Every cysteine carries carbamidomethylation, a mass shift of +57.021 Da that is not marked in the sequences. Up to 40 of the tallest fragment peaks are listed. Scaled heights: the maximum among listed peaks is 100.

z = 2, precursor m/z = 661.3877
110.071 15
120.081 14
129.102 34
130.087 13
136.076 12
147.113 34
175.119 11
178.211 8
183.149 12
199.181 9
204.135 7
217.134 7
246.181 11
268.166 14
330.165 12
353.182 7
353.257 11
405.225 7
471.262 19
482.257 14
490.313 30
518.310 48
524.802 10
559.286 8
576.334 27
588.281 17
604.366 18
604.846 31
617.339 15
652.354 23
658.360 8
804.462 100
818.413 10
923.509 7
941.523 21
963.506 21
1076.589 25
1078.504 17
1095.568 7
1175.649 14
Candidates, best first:
* LGPLHPSFNLVK	99%
PTMs: none | Formula: C63H100N16O15 | Theoretical neutral mass: 1320.7554 Da | Intensity explained: 71% | Cleavages seen: 8 of 11 | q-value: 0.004 | Neutral mass: 1320.761 Da | Cleavage: one end was not made by the enzyme | Residues whose order the peaks leave open: P6-N9
Matched peaks: 110.07 is imm. H; 120.08 is imm. F; 129.10 is y1-H2O; 130.09 is y1-NH3; 147.11 is y1; 246.18 is y2; 268.17 is b3; 405.23 is internal GPLH; 471.26 is y8²⁺; 482.26 is b9²⁺; 490.31 is a5; 518.31 is b5; 559.29 is internal PSFNL; 576.33 is y10²⁺; 604.85 is y11²⁺; 658.36 is internal PSFNLV; 804.46 is y7; 923.51 is y8-H2O; 941.52 is y8; 963.51 is b9; 1076.59 is b10; 1175.65 is b11

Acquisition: The sample: run type: standard; material: synthetic tryptic peptide pool. MS/MS on Orbitrap Fusion ETD, fragmentation by HCD. Material: synthetic peptides.